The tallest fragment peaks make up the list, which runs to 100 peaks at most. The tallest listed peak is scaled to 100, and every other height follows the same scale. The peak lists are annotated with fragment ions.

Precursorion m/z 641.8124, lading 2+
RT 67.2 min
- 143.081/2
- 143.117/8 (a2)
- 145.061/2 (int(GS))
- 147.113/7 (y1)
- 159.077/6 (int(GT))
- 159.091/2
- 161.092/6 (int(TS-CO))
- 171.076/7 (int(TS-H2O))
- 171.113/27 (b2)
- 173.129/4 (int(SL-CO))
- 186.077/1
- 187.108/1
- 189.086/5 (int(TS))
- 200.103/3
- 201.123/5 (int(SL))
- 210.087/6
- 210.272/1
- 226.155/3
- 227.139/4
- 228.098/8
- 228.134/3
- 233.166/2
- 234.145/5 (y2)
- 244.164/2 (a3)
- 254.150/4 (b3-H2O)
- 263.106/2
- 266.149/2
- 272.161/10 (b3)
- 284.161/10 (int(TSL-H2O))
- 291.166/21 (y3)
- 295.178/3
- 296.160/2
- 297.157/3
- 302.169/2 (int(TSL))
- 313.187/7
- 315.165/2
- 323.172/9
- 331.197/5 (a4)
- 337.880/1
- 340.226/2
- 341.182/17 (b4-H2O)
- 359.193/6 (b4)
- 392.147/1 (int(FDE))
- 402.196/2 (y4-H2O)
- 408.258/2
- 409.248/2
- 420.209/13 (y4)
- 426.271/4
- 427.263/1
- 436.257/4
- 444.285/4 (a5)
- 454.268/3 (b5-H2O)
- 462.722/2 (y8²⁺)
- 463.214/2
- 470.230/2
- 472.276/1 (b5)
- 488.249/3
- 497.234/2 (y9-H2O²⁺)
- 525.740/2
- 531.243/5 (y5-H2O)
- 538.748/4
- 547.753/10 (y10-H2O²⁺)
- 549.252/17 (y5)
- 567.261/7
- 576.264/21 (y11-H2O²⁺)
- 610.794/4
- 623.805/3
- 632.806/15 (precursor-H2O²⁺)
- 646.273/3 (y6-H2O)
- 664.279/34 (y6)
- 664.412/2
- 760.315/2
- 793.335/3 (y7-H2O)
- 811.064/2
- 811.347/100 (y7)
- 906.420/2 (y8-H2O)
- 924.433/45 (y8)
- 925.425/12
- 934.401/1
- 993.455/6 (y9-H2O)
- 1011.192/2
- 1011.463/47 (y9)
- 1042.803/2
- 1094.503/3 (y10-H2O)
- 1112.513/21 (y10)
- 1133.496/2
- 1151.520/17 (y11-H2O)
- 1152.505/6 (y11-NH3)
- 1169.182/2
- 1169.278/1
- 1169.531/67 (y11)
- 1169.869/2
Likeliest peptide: IGTSLFDEEGSK (confident)
Elemental formula: C55H87N13O22 | Monoisotopic mass: 1281.6089 Da | Cleavages seen: 11 of 11 | Residues the ladder does not order: none

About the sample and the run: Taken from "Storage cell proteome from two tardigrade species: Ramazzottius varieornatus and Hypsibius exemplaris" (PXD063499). The study's record names Ramazzottius varieornatus and Hypsibius exemplaris. Two tardigrade species with different desiccation tolerance were compared by proteomics of their isolated storage cells, aiming to identify protein differences that could explain the tolerance disparity. Storage cells were isolated from starved adult animals of each species. Recorded for this sample: material: storage cells; treatment: starved 48 h. The proteins underwent trypsin digestion. Recorded with HCD fragmentation (instrument: Orbitrap Exploris 480).